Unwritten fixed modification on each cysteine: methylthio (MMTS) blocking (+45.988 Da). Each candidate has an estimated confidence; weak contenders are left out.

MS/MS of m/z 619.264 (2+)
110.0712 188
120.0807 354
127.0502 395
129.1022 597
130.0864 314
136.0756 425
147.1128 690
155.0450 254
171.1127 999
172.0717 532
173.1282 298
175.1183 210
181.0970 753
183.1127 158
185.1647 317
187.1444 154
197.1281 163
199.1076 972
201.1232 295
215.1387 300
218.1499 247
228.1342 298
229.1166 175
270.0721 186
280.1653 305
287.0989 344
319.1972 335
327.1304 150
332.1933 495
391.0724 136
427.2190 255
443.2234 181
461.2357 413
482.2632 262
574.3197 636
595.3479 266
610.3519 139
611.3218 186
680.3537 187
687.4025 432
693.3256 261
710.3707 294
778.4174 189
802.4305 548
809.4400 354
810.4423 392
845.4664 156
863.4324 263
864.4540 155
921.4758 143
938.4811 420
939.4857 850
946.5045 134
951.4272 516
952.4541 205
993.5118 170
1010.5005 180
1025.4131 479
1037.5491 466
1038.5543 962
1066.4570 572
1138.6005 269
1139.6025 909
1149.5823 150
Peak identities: 147.11 -> y1; 332.19 -> y3; 461.24 -> y4; 574.32 -> y5; 687.40 -> y6; 802.43 -> y7; 951.43 -> y8; 1066.46 -> y9; 172.07 -> b2; 287.10 -> b3; 129.10 -> y1-H2O; 130.09 -> y1-NH3; 443.22 -> y4-H2O; 155.05 -> b2-NH3; 270.07 -> b3-NH3
Best match: GNDCDLLEGQK - 0.99
Formula: C48H80N14O20S2
Calculated mass: 1236.5115 Da
Source protein: Protein odr-4 homolog (Odr4, A0A8I6AVP7)
Neutral mass: 1236.513 Da

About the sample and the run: The specimen is from Rattus norvegicus. Conditions of this sample: strain: BXH6 recombinant inbred; material: liver; genotype: wild type. Proteolysis: trypsin. Instrument: Orbitrap Exploris 480; fragmentation: HCD.